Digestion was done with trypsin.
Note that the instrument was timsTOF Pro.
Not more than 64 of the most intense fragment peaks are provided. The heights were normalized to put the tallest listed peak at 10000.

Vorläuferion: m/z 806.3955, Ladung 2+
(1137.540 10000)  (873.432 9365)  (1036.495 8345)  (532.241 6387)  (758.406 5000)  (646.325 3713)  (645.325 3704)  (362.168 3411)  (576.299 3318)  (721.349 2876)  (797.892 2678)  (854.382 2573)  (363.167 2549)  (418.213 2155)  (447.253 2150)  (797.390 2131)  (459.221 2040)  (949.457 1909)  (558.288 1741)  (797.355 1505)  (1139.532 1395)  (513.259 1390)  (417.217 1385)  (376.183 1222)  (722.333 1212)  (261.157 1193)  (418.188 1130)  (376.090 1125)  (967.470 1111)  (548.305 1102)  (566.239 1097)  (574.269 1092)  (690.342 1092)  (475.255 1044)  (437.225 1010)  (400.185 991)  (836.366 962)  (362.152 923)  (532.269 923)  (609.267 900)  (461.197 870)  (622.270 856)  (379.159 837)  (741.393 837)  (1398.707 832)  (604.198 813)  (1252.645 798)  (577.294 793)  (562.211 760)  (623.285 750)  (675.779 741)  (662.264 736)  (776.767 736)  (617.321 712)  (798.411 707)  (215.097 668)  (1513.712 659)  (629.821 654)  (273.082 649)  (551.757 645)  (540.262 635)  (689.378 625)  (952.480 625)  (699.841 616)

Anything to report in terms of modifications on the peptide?
No.

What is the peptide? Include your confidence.
VDFLTYDILDQNR
Confidence in the match: near certain

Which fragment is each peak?
* 215.097 = b2
* 261.157 = FL internal
* 362.168 = b3
* 376.183 = DFL internal
* 400.185 = y3-NH3
* 417.217 = y3
* 437.225 = y7^2+
* 447.253 = a4
* 475.255 = b4
* 532.241 = y4
* 548.305 = a5
* 558.288 = b5-H2O
* 576.299 = b5
* 645.325 = y5
* 690.342 = y11-H2O^2+
* 721.349 = b6-H2O
* 741.393 = y6-NH3
* 758.406 = y6
* 797.390 = precursor-H2O^2+
* 797.892 = precursor-NH3^2+
* 836.366 = b7-H2O
* 854.382 = b7
* 873.432 = y7
* 949.457 = b8-H2O
* 967.470 = b8
* 1036.495 = y8
* 1137.540 = y9

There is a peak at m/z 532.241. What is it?
The identity of the m/z 532.241 peak is y4: the last 4 residues (DQNR), charge 1+.

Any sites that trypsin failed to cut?
None were missed.